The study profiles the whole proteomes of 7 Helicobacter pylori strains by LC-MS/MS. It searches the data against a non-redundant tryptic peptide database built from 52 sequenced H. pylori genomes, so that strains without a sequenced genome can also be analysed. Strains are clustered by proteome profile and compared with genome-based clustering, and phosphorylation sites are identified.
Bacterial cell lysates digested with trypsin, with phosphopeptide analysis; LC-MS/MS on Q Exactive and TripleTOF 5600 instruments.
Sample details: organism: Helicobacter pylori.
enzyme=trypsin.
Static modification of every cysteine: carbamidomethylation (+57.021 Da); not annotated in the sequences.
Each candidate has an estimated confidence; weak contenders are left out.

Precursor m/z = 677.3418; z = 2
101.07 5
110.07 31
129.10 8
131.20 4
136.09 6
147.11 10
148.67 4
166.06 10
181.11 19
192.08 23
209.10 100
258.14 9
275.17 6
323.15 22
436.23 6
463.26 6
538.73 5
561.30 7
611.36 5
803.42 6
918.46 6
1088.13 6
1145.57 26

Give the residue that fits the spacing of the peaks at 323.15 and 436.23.
The gap equals 113.08 and corresponds to leucine or isoleucine (L/I), which has a residue mass of 113.08.

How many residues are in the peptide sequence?
12 residues in total.

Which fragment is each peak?
209.10 -> b2, 110.07 -> imm H, 1145.57 -> y10, 323.15 -> b3, 181.11 -> a2, 147.11 -> y1, 258.14 -> y2-NH3, 129.10 -> y1-H2O, 561.30 -> y5, 918.46 -> y8, 275.17 -> y2, 436.23 -> b4, 803.42 -> y7, 101.07 -> imm Q

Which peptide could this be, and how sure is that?
AHNIDLENTAQK, probability 0.99

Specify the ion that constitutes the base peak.
The annotation at m/z 209.10 is b2, which stands for the first 2 residues (AH), charge 1+.

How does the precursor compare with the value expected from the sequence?
Referenced to the computed m/z of 677.3415, the error is +0.4 ppm.

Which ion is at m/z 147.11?
Identity of m/z 147.11: y1 - the last residue (K), charge 1+.

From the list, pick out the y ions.
y1, y2, y5, y7, y8 and y10.